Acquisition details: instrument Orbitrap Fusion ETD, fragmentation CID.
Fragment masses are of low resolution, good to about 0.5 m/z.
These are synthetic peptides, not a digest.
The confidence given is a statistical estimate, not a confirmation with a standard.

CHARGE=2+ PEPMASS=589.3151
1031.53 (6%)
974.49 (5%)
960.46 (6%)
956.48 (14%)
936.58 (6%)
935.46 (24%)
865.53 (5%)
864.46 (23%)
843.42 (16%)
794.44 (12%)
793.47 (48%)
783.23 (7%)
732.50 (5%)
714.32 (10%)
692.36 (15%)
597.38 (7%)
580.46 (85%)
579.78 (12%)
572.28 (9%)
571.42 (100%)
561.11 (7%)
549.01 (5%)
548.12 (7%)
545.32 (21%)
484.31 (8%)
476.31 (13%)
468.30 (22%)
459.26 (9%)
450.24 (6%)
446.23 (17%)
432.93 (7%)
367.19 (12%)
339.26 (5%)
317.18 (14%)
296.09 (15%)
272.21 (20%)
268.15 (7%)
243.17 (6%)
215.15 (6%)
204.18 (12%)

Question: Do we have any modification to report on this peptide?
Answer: Yes, report oxidation on M6.

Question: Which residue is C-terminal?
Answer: It is lysine (K).

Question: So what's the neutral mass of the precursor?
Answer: 1176.616 Da, the result of (m/z minus 1.00728) times 2.

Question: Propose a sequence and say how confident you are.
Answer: {"ELAATM[+15.9949]VELGK": "99%"}

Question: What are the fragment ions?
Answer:
ion	m/z
y2	204.18
a2	215.15
b2	243.17
b3-18	296.09
y3	317.18
b4-18	367.19
y8^2	432.93
y4	446.23
y9-18^2	459.26
y9^2 or b5-18	468.30
y5	545.32
precursor-18^2	580.46
y6	692.36
b7-18	714.32
b7	732.50
y7	793.47
y7 isotope	794.44
b8-18	843.42
y8	864.46
y8 isotope	865.53
y9	935.46
y9 isotope	936.58
b9-18	956.48
b9	974.49

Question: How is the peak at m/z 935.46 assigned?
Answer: The ion at m/z 935.46 is y9, corresponding to the last 9 residues (AATMVELGK), charge 1+.

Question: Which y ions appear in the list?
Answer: y2, y3, y4, y5, y6, y7, y8 and y9.

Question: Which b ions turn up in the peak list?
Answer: b2, b7 and b9.